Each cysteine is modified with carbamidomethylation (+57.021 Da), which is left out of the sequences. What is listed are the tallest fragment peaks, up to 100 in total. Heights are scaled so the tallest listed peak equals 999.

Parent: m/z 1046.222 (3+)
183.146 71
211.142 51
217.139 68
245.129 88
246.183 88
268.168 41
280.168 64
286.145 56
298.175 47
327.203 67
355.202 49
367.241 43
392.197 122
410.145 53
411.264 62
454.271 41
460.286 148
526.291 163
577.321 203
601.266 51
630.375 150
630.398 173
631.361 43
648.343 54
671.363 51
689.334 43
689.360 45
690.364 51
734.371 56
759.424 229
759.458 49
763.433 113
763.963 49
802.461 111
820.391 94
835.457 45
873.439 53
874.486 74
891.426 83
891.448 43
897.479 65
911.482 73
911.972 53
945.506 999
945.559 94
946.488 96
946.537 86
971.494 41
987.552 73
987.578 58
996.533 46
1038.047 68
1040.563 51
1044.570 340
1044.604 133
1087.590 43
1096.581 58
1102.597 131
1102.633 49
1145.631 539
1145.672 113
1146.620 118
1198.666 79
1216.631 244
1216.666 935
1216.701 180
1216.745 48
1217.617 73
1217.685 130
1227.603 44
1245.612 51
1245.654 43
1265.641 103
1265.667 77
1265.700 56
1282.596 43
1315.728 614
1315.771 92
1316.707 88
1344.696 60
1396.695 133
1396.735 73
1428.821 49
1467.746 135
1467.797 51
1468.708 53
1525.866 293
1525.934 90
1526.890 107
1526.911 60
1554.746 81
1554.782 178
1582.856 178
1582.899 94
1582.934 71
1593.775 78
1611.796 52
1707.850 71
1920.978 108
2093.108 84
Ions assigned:
y2: 246.183
y6: 630.375
y7: 759.424
y8: 945.506
y9: 1044.570
y10: 1145.631
y11: 1216.666
y12: 1315.728
y13: 1428.821
y14: 1525.866
y14++: 763.433
y15: 1582.899
y16++: 835.457
b5: 577.321
b8: 874.486
b9: 987.578
b10: 1102.597
b11: 1265.667
b12: 1396.695
b13: 1467.746
b13++: 734.371
b14: 1554.782
b15: 1611.796
b17++: 911.482
b18: 1920.978
b19++: 996.533
b20: 2093.108
b21++: 1096.581
y11-H2O: 1198.666
b15-H2O: 1593.775
b20-H2O++: 1038.047
b21-H2O++: 1087.590
b23-NH3++: 1245.612
precursor-NH3+++: 1040.563
int. PF: 245.129
int. GPI: 268.168
int. PSL-H2O: 280.168
int. PSL: 298.175
int. SGPI: 355.202
int. PFF: 392.197
int. PSLI: 411.264
int. PSLID: 526.291
Shortlist:
  GKPFFPSLIDYMASGPIVATVWEGLDVVK (firm, 99%)
Mods: none
Chemical formula: C149H226N32O40S
Intensity explained: 60%
Bonds covered: 18 of 28
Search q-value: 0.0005
Observed mass: 3135.644 Da
Residues whose order the peaks leave open: G1-F5, P6-L8, G24-V27, V28-K29

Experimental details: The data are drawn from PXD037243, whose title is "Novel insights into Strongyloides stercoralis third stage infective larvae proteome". The sample derives from Strongyloides stercoralis. The study characterises the proteome of Strongyloides stercoralis infective third-stage larvae (iL3) cultured from the stool of an infected person. Identified proteins were annotated by GO and InterPro terms and screened for low homology and predicted B-cell epitopes to propose serodiagnostic candidates. There is no comparison between conditions. Conditions of this sample: material: infective third-stage larvae (iL3); time: 3 days agar plate culture; extract: RapiGest SF in TEAB lysate, tryptic digest. Proteolysis: trypsin. Analysis was carried out on TripleTOF 5600.